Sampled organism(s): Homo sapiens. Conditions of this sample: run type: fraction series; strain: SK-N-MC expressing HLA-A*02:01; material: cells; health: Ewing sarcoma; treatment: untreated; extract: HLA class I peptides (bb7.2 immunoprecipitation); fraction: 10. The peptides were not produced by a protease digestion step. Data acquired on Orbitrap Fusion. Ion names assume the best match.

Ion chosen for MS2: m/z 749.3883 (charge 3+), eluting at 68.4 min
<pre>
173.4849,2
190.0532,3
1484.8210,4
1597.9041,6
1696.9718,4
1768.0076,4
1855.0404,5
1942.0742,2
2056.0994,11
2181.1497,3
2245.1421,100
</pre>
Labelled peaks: 1484.8210 y13+, 1597.9041 y14+ +I, 1696.9718 y15+ +V, 1768.0076 y16+ +A, 1855.0404 y17+ +S, 1942.0742 y18+ +S, 190.0532 b1+ +(+42.01)-M(+15.99)
Putative peptide: (+42.01)-M(+15.99)DSSAVITQISKEEARGPLR
Match confidence: fairly high
Backbone bonds with an ion: 7 of 19; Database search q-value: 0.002; Source protein: Carboxy-terminal domain RNA polymerase II polypeptide A small phosphatase 1 (CTDSP1, Q9GZU7); Residues: 1-20; Precursor neutral mass: 2245.143 Da